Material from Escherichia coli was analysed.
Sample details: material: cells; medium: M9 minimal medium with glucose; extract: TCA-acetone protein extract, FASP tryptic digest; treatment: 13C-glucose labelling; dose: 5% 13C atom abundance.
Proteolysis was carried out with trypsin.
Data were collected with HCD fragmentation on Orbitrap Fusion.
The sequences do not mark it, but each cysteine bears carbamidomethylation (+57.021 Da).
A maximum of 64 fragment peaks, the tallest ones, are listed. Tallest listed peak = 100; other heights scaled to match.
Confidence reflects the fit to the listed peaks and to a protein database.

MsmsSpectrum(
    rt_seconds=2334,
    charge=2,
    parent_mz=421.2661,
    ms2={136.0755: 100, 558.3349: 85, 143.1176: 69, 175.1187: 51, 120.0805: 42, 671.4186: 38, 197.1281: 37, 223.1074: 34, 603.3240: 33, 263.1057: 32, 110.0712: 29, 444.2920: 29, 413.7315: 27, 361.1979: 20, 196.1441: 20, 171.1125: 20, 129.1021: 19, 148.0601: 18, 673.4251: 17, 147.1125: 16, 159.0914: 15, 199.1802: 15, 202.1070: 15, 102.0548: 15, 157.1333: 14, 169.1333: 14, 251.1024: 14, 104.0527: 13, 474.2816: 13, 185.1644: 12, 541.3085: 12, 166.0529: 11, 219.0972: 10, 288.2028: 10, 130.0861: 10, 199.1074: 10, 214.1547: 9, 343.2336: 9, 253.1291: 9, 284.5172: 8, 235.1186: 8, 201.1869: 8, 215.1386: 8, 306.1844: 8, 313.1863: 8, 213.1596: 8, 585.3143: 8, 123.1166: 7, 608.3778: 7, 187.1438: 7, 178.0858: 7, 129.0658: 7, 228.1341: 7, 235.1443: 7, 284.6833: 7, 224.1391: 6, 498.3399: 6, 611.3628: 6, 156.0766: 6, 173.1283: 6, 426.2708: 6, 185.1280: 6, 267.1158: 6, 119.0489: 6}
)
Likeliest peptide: GLINGVLR
Est. probability: 0.99
Cleavages seen: 5 of 7
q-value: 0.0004
Protein match: Ribosomal RNA small subunit methyltransferase B (rsmB, Q8XEE5)
Position in protein: 116-123
Measured neutral mass: 840.518 Da
Peaks accounted for:
| m/z | ion |
|---|---|
| 143.12 | a2 |
| 171.11 | b2 |
| 175.12 | y1 |
| 288.20 | y2 |
| 444.29 | y4 |
| 541.31 | y5-17 |
| 558.33 | y5 |
| 671.42 | y6 |